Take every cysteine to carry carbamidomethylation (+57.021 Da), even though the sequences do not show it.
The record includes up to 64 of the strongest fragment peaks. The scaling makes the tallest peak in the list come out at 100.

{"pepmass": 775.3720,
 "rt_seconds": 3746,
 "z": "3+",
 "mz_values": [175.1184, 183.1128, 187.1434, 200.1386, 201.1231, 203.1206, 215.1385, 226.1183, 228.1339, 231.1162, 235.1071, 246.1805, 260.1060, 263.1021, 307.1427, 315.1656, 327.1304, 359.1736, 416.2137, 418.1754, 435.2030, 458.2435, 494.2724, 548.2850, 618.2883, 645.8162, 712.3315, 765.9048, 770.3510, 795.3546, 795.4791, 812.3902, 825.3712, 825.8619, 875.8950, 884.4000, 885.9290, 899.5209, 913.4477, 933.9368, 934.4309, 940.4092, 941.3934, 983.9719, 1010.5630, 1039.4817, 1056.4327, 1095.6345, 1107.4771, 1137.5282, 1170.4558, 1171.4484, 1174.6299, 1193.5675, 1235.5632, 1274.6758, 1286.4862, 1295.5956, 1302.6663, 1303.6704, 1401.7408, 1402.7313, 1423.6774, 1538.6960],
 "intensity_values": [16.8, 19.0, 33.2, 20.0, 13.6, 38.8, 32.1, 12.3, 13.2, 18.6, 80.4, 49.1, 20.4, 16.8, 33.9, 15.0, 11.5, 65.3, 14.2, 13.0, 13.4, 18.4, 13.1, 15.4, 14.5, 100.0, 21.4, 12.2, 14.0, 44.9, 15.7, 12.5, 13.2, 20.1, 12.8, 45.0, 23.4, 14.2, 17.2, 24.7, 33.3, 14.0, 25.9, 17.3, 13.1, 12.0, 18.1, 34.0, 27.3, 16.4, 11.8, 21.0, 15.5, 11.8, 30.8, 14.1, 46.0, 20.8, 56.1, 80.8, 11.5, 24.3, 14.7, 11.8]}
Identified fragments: y2 +CK (307.1427) | y3 +Q (435.2030) | y4 +L (548.2850) | y6 +TY (812.3902) | y7 +T (913.4477) | y9 +SH (1137.5282) | y11 +GT (1295.5956) | y13 +GA (1423.6774) | y13++ (712.3315) | y14 +D (1538.6960) | y16++ +TQ (884.4000) | y17++ +V (933.9368) | b2 +VM (231.1162) | b3 +Q (359.1736) | b4 +V (458.2435) | y3-NH3 (418.1754) | y15-NH3++ (825.3712) | y16-NH3++ (875.8950) | a2 (203.1206) | y17++ isotope (934.4309)
Suggested sequence: VMQVVTQDGAGTSHTTYLQCK
Posterior probability: 0.99
Alternative assignments: nothing close
Modifications: only the fixed ones
Elemental formula: C97H158N28O34S2
Mass error: +0.2 ppm
Protein match: RasGAP-activating-like protein 1 (Rasal1, Q9Z268)
Residues: 635-655
Taxon: Mus musculus
Specificity: one end was not made by the enzyme
Order not shown by the fragments: V1-M2, T6-Q7, G9-A10, G11-T12, S13-H14, T16-Y17, C20-K21

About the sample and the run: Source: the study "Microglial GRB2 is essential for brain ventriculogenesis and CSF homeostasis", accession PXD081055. Organism of origin: Mus musculus. Sample conditions: material: whole brain; genotype: wild type (Grb2 fl/fl control). The peptides result from digestion with trypsin. Measured on Q Exactive Plus (HCD).